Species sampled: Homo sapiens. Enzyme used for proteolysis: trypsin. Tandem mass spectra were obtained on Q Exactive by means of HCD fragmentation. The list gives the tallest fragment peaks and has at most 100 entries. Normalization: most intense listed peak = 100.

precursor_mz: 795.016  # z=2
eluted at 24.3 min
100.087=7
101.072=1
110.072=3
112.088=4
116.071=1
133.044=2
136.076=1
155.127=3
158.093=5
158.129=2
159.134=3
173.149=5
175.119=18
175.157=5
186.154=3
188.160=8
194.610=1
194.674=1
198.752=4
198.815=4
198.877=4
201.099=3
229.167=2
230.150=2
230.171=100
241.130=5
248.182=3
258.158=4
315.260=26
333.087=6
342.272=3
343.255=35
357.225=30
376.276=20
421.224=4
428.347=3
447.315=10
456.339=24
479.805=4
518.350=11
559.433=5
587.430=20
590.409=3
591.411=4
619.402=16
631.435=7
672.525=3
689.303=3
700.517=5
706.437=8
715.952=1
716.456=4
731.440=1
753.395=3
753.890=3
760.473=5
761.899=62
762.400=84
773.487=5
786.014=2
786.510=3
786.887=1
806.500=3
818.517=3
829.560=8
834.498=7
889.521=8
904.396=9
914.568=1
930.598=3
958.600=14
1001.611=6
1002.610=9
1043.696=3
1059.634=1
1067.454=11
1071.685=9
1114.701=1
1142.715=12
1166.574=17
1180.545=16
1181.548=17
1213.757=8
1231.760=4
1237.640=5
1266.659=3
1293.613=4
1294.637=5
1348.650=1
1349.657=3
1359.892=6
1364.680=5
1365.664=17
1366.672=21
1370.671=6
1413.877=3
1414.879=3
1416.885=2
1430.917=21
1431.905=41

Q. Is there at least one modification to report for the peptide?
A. Yes, it bears a TMT 6/10/11-plex tag on the N-terminus, a TMT 6/10/11-plex tag on K1 and a TMT 6/10/11-plex tag on K8.

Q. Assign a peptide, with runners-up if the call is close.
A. {"[TMT6plex]-K[TMT6plex]IEEIAAK[TMT6plex]": "very strong, 99%"}

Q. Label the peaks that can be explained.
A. tag ion = 230.17; y1 = 376.28; y2 = 447.32; b4++ = 479.81; y3 = 518.35; a1 = 559.43; b1 = 587.43; y4 = 631.44; a2 = 672.53; b2 = 700.52; y5 = 760.47; precursor-H2O++ = 786.01; precursor-NH3++ = 786.51; b3 = 829.56; y6 = 889.52; b4 = 958.60; y7 = 1002.61; b5 = 1071.69; b6 = 1142.72; b7 = 1213.76
Probably co-isolated: [TMT6plex]-ILYSQC[Carbamidomethyl]GDVM[Oxidation]R/2 at m/z 793.90, with y1 = 175.12; y3 = 421.22; b2 = 456.34; b3 = 619.40; b4 = 706.44; b5 = 834.50; b8 = 1166.57